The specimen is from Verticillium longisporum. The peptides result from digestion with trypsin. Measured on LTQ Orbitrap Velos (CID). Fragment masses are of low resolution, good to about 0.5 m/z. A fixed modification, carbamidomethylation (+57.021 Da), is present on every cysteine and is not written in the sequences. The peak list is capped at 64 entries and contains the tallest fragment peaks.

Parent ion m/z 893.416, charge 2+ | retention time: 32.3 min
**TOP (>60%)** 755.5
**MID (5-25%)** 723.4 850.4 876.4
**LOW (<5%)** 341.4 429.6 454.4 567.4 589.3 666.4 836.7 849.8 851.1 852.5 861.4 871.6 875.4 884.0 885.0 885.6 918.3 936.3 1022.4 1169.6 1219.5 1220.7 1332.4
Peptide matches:
* IYPQDM(ox)TAPSVICM(ox)K, very strong, 99%
Formula: C76H124N18O25S3 | Intensity explained: 73% | Cleavages seen: 7 of 14 | Order taken from the database: P3-D5, M6-A8, P9-S10, C13-K15
Peak annotations: y3 454.4 | y4 567.4 | y5 666.4 | y13++ 755.5 | y14++ 836.7 | y7 850.4 | b8 936.3 | y10 1169.6 | b11 1219.5 | b12 1332.4